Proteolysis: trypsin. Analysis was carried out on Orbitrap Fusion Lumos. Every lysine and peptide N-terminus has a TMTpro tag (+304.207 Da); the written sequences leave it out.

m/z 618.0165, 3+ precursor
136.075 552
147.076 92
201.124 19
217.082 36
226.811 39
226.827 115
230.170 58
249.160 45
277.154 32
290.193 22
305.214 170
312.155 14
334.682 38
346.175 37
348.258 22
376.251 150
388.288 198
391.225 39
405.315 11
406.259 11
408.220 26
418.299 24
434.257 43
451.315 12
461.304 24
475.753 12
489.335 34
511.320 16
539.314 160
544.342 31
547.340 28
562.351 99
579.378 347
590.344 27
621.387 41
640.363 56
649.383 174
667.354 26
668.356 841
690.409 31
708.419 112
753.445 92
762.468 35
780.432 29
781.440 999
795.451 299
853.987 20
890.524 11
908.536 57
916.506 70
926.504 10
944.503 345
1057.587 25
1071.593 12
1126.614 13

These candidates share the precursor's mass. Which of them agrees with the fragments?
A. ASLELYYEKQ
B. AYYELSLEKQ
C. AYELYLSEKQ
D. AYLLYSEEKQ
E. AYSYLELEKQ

Answer: C

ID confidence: 99%
What each peak is:
  147.076 y1
  579.378 y2
  290.193 y2^2
  708.419 y3
  795.451 y4
  908.536 y5
  1071.593 y6
  376.251 b1
  539.314 b2
  668.356 b3
  781.440 b4
  944.503 b5
  1057.587 b6
  562.351 y2-NH3
  690.409 y3-H2O
  890.524 y5-H2O
  1126.614 b7-H2O
  348.258 a1
  511.320 a2
  640.363 a3
  753.445 a4
  916.506 a5
  201.124 internal LS
  217.082 internal SE
  249.160 internal LY-CO
  277.154 internal LY
  649.383 internal SEK
  762.468 internal LSEK
  136.075 immonium Y
  305.214 cleaved tag